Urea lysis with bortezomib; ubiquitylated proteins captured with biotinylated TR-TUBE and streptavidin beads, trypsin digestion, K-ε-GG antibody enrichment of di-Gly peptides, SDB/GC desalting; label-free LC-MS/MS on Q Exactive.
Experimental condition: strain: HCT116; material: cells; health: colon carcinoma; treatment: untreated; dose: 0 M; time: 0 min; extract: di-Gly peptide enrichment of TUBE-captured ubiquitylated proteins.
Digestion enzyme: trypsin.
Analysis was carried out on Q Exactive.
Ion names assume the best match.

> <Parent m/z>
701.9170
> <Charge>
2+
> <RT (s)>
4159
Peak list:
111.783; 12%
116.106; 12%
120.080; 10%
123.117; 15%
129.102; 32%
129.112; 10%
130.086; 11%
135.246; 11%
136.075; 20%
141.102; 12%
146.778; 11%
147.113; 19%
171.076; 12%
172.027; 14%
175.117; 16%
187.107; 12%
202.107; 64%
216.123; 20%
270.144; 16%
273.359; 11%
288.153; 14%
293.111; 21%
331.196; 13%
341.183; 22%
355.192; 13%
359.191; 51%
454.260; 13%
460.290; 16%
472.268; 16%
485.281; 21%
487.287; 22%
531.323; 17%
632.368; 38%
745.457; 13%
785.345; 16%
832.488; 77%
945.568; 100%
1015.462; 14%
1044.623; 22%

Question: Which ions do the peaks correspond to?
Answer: 945.568 y8 | 832.488 y7 | 359.191 b4 | 632.368 y5 | 129.102 y1-H2O | 341.183 b4-H2O | 1044.623 y9 | 147.113 y1 | 531.323 y4 | 460.290 y3 | 270.144 b3-H2O | 288.153 b3 | 745.457 y6 | 331.196 a4 | 187.107 b2 | 130.086 y1-NH3

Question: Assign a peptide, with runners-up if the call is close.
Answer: VSTAVLSITAK[GG]AK (confidence 0.99)

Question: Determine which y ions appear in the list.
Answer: y1, y3, y4, y5, y6, y7, y8 and y9.